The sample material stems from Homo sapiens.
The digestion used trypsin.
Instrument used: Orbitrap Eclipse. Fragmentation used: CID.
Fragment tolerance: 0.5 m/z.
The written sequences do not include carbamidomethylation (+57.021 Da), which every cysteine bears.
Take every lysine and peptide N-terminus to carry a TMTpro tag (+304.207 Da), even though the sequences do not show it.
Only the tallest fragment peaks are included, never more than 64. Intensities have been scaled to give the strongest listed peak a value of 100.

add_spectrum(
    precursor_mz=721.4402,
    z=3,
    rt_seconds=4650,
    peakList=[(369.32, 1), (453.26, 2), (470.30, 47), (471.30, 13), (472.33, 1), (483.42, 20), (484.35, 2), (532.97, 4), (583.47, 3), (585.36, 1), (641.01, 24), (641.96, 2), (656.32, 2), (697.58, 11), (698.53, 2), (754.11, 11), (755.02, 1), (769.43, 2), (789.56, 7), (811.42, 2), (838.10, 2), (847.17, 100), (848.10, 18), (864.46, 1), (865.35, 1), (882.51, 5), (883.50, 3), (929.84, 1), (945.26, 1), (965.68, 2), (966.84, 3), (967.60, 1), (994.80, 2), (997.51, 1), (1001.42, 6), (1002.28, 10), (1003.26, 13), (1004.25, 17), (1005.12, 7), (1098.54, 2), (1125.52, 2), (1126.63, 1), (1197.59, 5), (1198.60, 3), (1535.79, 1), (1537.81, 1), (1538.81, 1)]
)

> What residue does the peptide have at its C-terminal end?
Arginine, written R.

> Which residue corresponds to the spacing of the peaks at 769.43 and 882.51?
Observed 113.08, residue mass 113.08, matched to leucine or isoleucine (L/I).

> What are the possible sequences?
KLDVTDLLADPVVR - very strong, 99%

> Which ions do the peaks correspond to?
y4 at 470.30, y4 M+1 at 471.30, b3^2 at 483.42, b4^2 at 532.97, b5^2 at 583.47, b6^2 at 641.01, y6 at 656.32, b7^2 at 697.58, b8^2 at 754.11, y7 at 769.43, b9^2 at 789.56, b10-H2O^2 at 838.10, b10^2 at 847.17, y8 at 882.51, y8 M+1 at 883.50, b3 at 965.68, b13^2 at 994.80, y9 at 997.51, y11 at 1197.59, y11 M+1 at 1198.60